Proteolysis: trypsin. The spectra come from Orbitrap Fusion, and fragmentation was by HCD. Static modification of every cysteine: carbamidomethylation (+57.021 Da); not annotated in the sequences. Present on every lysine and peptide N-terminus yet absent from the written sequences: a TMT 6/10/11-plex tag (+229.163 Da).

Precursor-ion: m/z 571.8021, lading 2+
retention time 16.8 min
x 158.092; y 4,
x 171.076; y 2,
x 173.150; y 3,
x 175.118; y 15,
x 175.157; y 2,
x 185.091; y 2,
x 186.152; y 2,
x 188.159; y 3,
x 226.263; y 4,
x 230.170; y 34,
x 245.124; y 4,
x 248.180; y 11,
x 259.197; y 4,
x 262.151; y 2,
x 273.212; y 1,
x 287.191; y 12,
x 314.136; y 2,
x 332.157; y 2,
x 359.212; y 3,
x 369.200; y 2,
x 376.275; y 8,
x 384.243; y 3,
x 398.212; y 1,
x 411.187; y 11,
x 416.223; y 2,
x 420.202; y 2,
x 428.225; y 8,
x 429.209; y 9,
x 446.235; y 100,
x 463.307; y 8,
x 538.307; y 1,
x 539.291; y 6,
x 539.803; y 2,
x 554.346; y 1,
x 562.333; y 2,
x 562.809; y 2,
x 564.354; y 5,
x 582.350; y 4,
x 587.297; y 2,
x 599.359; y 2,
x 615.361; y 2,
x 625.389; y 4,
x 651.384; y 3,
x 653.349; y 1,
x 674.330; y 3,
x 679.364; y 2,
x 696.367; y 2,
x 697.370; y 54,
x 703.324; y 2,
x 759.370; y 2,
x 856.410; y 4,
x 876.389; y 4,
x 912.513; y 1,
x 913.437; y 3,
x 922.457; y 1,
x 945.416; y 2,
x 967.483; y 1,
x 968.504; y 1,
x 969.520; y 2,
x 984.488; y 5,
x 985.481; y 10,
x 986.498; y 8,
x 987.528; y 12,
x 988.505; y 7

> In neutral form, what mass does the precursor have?
That works out to 1141.590 Da: (m/z − 1.00728) × 2.

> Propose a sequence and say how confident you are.
GPPTDPSSR
Confidence: 99%

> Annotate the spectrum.
158.092: y1-NH3, 175.118: y1, 185.091: int. PS, 230.170: cleaved tag, 245.124: y2-NH3, 259.197: a1, 262.151: y2, 287.191: b1, 314.136: int. PTD, 332.157: y3-NH3, 384.243: b2, 411.187: int. PPTD, 428.225: y4-H2O, 429.209: y4-NH3, 446.235: y4, 679.364: b5-H2O, 697.370: b5, 856.410: y8

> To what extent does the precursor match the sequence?
m/z calculated: 571.8038. Resulting error: -3.0 ppm.

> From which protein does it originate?
DNA-(apurinic or apyrimidinic site) endonuclease 2 (APEX2, Q9UBZ4), residues 500 to 508.